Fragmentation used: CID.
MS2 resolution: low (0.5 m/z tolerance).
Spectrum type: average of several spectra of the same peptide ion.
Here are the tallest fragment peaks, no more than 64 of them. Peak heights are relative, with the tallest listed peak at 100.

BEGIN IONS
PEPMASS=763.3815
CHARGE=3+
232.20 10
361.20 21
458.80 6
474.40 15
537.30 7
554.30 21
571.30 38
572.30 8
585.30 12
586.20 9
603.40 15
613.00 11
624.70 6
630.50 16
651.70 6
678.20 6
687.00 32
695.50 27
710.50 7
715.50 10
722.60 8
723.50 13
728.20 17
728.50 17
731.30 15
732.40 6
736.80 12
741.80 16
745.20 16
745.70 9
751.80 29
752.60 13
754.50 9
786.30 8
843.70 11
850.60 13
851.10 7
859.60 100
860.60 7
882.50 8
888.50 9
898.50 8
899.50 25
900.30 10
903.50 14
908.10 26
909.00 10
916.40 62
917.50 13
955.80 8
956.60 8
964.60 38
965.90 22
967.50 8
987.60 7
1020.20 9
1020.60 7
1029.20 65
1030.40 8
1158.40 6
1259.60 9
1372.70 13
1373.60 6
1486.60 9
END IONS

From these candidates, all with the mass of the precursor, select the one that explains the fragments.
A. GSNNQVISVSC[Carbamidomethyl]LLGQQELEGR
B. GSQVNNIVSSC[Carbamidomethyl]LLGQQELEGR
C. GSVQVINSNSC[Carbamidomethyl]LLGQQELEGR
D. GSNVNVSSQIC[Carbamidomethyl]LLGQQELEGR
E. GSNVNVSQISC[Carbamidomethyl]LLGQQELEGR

E

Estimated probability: 99%
Fragment assignments: 232.20 is y2; 361.20 is y3; 458.80 is y8++; 474.40 is y4; 554.30 is b6-NH3; 571.30 is b6; 572.30 is b6 13C; 585.30 is y5-H2O; 603.40 is y5; 630.50 is b12++; 651.70 is y11++; 687.00 is b13++; 695.50 is y12++; 715.50 is b14++; 731.30 is y6; 732.40 is y6 13C; 751.80 is y13++; 786.30 is b8; 843.70 is b16++; 850.60 is y15-H2O++; 859.60 is y15++ or y7; 882.50 is b9-NH3; 898.50 is y8-H2O; 899.50 is b9; 908.10 is b17++; 916.40 is y8; 917.50 is y8 13C; 964.60 is b18++; 965.90 is y17++; 1020.20 is b19-H2O++; 1029.20 is b19++; 1259.60 is b12; 1372.70 is b13; 1373.60 is b13 13C